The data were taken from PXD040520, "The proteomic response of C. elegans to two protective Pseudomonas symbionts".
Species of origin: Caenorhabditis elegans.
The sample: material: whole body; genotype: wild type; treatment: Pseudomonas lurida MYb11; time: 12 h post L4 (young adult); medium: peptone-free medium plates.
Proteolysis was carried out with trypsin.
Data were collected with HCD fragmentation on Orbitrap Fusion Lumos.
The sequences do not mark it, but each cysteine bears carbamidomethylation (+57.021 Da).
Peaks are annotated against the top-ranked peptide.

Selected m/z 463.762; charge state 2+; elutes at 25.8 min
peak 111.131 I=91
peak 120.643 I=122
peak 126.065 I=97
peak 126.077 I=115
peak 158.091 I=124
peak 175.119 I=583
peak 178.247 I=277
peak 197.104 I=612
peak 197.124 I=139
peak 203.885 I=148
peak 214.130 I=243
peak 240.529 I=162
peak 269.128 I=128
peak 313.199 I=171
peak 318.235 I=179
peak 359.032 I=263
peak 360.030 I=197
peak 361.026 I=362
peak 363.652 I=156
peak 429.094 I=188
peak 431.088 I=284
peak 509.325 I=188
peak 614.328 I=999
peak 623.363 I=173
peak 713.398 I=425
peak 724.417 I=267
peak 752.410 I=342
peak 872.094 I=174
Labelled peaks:
y1 +R: 175.119
y5: 614.328
y6 +V: 713.398
b2 +GR: 214.130
b3 +V: 313.199
b5 +PV: 509.325
b6 +N: 623.363
b7 +E: 752.410
y1-NH3: 158.091
b2-NH3: 197.104
a7: 724.417
Proposed sequence: GRVPVNER [99%]
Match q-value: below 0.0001
Neutral mass: 925.509 Da